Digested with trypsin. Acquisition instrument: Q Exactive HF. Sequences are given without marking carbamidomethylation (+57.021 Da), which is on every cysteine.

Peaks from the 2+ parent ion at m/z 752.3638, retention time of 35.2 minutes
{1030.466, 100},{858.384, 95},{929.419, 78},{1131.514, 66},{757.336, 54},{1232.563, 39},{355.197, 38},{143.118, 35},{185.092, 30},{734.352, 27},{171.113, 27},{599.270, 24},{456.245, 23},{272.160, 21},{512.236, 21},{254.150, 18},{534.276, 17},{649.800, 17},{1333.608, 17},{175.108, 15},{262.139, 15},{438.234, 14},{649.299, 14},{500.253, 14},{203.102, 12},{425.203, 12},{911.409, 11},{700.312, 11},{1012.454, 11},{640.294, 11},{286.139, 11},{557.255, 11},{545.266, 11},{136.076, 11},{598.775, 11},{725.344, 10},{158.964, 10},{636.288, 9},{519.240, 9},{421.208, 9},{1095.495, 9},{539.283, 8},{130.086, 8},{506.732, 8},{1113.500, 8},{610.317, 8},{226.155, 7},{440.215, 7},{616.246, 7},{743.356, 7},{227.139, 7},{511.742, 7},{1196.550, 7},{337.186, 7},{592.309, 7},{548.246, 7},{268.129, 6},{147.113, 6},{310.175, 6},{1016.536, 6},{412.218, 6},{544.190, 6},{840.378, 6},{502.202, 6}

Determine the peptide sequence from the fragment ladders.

For precursor m/z 752.3638 and charge 2+: neutral mass 1502.713 Da.

Stepping through the y ions from the C-terminus, beginning from water plus a proton (19.018):
y1 147.113: +128.095 = K
y2 262.139: +115.026 = D
y3 425.203: +163.064 = Y
y4 512.236: +87.033 = S
y5 599.270: +87.034 = S
y6 700.312: +101.042 = T
y7 757.336: +57.024 = G
y8 858.384: +101.048 = T
y9 929.419: +71.035 = A
y10 1030.466: +101.047 = T
y11 1131.514: +101.048 = T
y12 1232.563: +101.049 = T
y13 1333.608: +101.045 = T
Step from the final y ion to the whole peptide (MH+): 170.11 = a gap that could be A + V, or G + L/I

b series (read from the N-terminus; start 1.007, a proton):
b2 171.113: +170.106 = a gap that could be A + V, or G + L/I
b3 272.160: +101.047 = T

The steps fix {170.106}TTTTATGTSSYDK, where a mass stands for residues that they leave open.

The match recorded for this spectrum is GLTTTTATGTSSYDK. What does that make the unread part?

GL accounts for the 170.106 gap (calc. 170.106).
Its calculated mass is 1502.710 Da, and the precursor gives 1502.713.

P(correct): 0.99
Ion assignments:
| m/z | ion |
|---|---|
| 130.086 | y1-NH3 |
| 136.076 | imm. Y |
| 143.118 | a2 |
| 147.113 | y1 |
| 171.113 | b2 |
| 175.108 | internal-TT-CO |
| 185.092 | internal-TT-H2O |
| 203.102 | internal-TT |
| 254.150 | b3-H2O |
| 262.139 | y2 |
| 272.160 | b3 |
| 355.197 | b4-H2O |
| 425.203 | y3 |
| 456.245 | b5-H2O |
| 506.732 | y10-H2O^2+ |
| 512.236 | y4 |
| 557.255 | y11-H2O^2+ |
| 599.270 | y5 |
| 700.312 | y6 |
| 743.356 | prec-H2O^2+ |
| 757.336 | y7 |
| 840.378 | y8-H2O |
| 858.384 | y8 |
| 911.409 | y9-H2O |
| 929.419 | y9 |
| 1012.454 | y10-H2O |
| 1030.466 | y10 |
| 1113.500 | y11-H2O |
| 1131.514 | y11 |
| 1232.563 | y12 |
| 1333.608 | y13 |